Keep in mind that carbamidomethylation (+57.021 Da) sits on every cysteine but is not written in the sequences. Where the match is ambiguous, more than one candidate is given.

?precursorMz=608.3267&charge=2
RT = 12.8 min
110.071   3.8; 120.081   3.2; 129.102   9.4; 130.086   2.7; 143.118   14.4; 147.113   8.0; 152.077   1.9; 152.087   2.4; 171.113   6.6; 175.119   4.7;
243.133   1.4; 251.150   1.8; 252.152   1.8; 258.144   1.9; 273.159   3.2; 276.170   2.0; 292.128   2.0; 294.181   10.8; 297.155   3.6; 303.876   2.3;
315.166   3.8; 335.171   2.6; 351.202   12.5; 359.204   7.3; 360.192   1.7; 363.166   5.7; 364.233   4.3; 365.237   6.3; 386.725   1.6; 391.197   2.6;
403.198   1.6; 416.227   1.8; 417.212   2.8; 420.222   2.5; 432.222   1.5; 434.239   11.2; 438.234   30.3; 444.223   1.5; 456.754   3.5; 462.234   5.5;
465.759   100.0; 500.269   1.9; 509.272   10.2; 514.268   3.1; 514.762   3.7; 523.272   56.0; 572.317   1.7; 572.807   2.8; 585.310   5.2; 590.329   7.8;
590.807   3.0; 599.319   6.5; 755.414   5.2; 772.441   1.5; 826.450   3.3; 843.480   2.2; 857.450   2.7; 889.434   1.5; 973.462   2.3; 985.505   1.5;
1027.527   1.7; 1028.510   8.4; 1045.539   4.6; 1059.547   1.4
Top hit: AVN[Deamidated]SAGISRPSR
Conf.: secure
Mods: deamidation on N3 | Mass error: +1.7 ppm | Share of listed intensity explained: 57% | Bond coverage: 7 of 11 | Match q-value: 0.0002 | Taxon: Homo sapiens | Neutral mass: 1214.639 Da | Residues the ladder does not order: G6-R9, P10-S11
Ion assignments: 143.118 (a2), 171.113 (b2), 175.119 (y1), 258.144 (a3), 359.204 (y3), 386.725 (y7++), 420.222 (b9-H2O++), 456.754 (y9-H2O++), 465.759 (y9++), 514.268 (y10-H2O++), 514.762 (y10-NH3++), 523.272 (y10++), 572.807 (y11++), 585.310 (y5-NH3), 599.319 (precursor-H2O++), 755.414 (y7-NH3), 772.441 (y7), 826.450 (y8-NH3), 843.480 (y8), 857.450 (b9), 1027.527 (y10-H2O), 1028.510 (y10-NH3), 1045.539 (y10)

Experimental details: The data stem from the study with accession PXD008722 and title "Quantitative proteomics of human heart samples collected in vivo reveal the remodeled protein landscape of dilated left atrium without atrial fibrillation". The specimen is from Homo sapiens. Enzymatic digestion was performed using trypsin. Instrument: Q Exactive; fragmentation: HCD.